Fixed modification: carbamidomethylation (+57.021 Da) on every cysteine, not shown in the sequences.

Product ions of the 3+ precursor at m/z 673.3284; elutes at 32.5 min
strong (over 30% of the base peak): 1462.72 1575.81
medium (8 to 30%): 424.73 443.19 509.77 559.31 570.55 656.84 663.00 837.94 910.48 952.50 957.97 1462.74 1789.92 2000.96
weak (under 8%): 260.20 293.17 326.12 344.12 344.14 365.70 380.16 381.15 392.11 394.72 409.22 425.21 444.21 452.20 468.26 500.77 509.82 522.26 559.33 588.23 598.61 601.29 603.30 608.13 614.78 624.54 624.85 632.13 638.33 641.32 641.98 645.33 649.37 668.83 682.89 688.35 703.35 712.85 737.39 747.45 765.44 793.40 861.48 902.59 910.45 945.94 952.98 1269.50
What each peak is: 260.20 is y2 | 394.72 is y7++ | 509.77 is y9++ | 559.31 is y10++ | 688.35 is y12++ | 1462.72 is y13 | 1575.81 is y14 | 837.94 is y15++ | 1789.92 is y16 | 952.50 is y17++ | 344.12 is b3 | 443.19 is b4 | 500.77 is y9-H2O++ | 326.12 is b3-H2O
Sequence: NNDVISEEVTERDEGALK
Confidence in the match: 90%
Theoretical neutral mass: 2016.9600 Da; Mass error: +1.7 ppm; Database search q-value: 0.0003; Stretches of unproven order: T10-E11, R12-A16, L17-K18

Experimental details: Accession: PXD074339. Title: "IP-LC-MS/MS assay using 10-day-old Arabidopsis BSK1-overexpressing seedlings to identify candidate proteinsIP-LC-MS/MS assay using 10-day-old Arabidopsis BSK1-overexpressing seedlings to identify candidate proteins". Sampled organism(s): Arabidopsis thaliana. Protein cleavage by trypsin. Fragment spectra were generated by CID and measured on timsTOF Pro.